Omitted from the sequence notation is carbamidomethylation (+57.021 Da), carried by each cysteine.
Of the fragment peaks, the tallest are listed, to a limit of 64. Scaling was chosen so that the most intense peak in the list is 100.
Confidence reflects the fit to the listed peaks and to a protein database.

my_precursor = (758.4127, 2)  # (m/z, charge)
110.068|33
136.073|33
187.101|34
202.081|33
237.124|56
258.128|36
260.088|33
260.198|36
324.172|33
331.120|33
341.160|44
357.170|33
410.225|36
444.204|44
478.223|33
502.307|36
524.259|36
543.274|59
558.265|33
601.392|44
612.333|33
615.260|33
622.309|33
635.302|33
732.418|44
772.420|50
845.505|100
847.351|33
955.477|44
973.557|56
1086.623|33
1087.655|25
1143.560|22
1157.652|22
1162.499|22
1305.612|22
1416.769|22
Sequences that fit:
1) VSGDALQLMVELLK: 0.99
PTMs: none
Elemental formula: C67H118N16O21S
Theoretical neutral mass: 1514.8378 Da
Precursor error: -17.8 ppm
Intensity explained: 32%
Bond coverage: 7 of 13
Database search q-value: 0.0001
Protein's organism: Homo sapiens
Observed mass: 1514.811 Da
Identified fragments:
260.198  y2
601.392  y5
732.418  y6
845.505  y7
973.557  y8
1416.769  y13
543.274  b6
1143.560  b11
260.088  SGD internal
331.120  SGDA internal

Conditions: Material from Homo sapiens was analysed. The sample: strain: 201B7 induced pluripotent stem cell line (passage 32); material: cell lysate tryptic digest. The proteins were cleaved with trypsin. Instrument used: TripleTOF 5600.